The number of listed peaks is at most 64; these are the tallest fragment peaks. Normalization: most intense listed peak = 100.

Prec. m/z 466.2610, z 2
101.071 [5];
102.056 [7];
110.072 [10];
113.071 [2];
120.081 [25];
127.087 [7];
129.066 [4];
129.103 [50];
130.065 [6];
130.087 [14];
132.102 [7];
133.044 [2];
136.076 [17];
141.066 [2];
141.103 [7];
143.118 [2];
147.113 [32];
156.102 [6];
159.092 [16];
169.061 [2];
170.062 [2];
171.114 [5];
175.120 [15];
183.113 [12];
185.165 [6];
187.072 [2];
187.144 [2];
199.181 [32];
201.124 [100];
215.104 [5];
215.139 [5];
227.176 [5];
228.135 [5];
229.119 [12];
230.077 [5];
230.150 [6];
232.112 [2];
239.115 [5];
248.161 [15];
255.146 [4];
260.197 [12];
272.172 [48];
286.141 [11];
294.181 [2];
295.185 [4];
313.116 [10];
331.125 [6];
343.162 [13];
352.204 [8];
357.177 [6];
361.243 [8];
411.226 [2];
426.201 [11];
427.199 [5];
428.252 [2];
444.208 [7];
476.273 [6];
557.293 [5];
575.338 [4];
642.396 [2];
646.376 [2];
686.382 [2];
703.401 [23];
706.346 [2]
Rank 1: DLGAVDLTK
Confidence in the match: 99%
Other candidates: nothing close
Modifications: none | Molecular formula: C40H70N10O15 | Calculated mass: 930.5022 Da | Intensity explained: 47% | Backbone bonds with an ion: 7 of 8 | Precursor neutral mass: 930.507 Da | Order not fixed by the main ion series: D1-L2
Fragment assignments: 129.10 -> y1-H2O, 130.09 -> y1-NH3, 147.11 -> y1, 201.12 -> a2, 228.14 -> internal GAV, 229.12 -> b2, 230.15 -> y2-H2O, 248.16 -> y2, 286.14 -> b3, 343.16 -> internal GAVD, 352.20 -> y7²⁺, 357.18 -> b4, 361.24 -> y3, 476.27 -> y4, 575.34 -> y5, 646.38 -> y6, 703.40 -> y7

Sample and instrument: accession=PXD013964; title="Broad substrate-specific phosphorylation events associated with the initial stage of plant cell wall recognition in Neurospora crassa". The sample was prepared from Neurospora crassa. Conditions of this sample: strain: FGSC 2489; genotype: wild type; medium: Vogel's salts, pre-grown on 2% sucrose; treatment: cellobiose; dose: 0.5%; time: 2 minute. The protease used was trypsin. The mass spectrometer was Q Exactive.